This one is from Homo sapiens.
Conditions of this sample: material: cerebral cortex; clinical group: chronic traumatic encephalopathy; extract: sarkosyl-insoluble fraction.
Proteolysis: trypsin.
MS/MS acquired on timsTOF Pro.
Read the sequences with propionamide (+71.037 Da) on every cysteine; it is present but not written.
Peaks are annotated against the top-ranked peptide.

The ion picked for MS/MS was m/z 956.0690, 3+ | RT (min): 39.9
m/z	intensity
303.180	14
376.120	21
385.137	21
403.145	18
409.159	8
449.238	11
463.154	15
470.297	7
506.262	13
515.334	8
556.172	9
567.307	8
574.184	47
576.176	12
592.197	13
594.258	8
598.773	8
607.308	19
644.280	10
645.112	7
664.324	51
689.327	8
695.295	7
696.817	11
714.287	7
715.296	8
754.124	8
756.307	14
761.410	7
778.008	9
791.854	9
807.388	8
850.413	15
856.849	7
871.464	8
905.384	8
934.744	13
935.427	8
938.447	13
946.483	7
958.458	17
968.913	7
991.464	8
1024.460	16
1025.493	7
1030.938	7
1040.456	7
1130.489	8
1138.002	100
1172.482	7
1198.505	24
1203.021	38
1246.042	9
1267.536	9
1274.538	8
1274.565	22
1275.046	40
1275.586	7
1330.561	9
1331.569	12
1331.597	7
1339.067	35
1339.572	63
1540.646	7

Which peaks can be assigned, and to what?
449.238 is y4, 506.262 is y5 +G, 607.308 is y6 +T, 664.324 is y7 +G, 850.413 is y8 +W, 1024.460 is y10 +SS, 1198.505 is y11 +C, 968.913 is y18++, 1138.002 is y22++, 1246.042 is y24++ +SE, 1274.565 is y25++ +G, 1339.067 is y26++ +E, 376.120 is b3 +(ac)-M(ox)EG, 463.154 is b4 +S, 592.197 is b5 +E, 1267.536 is y12-H2O, 1339.572 is y13-NH3, 1030.938 is y20-H2O++, 1330.561 is y26-NH3++, 574.184 is b5-H2O, 1172.482 is b22-NH3++, 934.744 is precursor-CH4SO+++, 403.145 is int EGSE

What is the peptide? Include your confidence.
- (ac)-M(ox)EGSEPVAAHQGEEASCSSWGTGSTNK [99%]

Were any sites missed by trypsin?
None present.

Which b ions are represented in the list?
b3, b4 and b5.

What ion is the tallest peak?
Assignment for m/z 1138.002: y22++, i.e. the last 22 residues (PVAAHQGEEASCSSWGTGSTNK), charge 2+.